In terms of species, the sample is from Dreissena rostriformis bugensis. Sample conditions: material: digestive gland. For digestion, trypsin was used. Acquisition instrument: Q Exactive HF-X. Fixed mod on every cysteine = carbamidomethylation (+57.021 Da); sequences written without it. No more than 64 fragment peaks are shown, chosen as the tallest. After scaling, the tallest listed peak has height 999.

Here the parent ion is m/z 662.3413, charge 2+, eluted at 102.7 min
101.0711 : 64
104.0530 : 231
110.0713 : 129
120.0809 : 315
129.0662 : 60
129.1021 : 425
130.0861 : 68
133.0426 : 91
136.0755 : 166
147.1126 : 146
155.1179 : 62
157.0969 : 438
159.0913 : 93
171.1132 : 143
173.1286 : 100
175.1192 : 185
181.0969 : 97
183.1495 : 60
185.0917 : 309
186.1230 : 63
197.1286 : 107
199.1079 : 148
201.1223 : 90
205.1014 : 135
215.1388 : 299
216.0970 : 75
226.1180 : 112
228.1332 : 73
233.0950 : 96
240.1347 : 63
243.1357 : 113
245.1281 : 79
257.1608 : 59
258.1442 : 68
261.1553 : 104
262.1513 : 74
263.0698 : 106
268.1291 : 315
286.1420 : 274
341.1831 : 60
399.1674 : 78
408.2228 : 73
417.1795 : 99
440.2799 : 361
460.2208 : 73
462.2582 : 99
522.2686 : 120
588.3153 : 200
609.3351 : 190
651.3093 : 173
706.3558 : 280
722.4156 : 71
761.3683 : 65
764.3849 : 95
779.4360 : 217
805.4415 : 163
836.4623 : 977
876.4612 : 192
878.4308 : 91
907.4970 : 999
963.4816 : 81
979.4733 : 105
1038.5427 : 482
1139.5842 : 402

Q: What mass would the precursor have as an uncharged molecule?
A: 1322.668 Da, which is the difference m/z − 1.00728 multiplied by 2.

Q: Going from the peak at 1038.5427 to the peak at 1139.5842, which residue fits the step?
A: The gap is 101.0415, which matches threonine (T), residue mass 101.0477.

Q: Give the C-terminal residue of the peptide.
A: Arginine [R].

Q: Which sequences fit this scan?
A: SPTMAGGLFSISR
Match probability: 0.99

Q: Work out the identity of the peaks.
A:
  101.0711 int AG-28
  104.0530 imm. M
  120.0809 imm. F
  129.0662 int AG
  157.0969 a2
  171.1132 int GL
  173.1286 int SI-28
  175.1192 y1
  181.0969 int PT-18
  185.0917 b2
  199.1079 int PT
  201.1223 int SI
  205.1014 int TM-28
  228.1332 int GGL
  233.0950 int TM
  245.1281 y2-17
  258.1442 a3
  262.1513 y2
  268.1291 b3-18
  286.1420 b3
  399.1674 b4-18
  417.1795 b4
  462.2582 y4
  609.3351 y5
  722.4156 y6
  779.4360 y7
  836.4623 y8
  907.4970 y9
  1038.5427 y10
  1139.5842 y11
Probably co-isolated: KVM(+15.99)SPFVAMTNIENFNK, charge 3, m/z 662.66; its peaks: y1 147.1126, y2 261.1553, y3 408.2228, y4 522.2686, y5 651.3093, b6 706.3558, b8 876.4612, y7 878.4308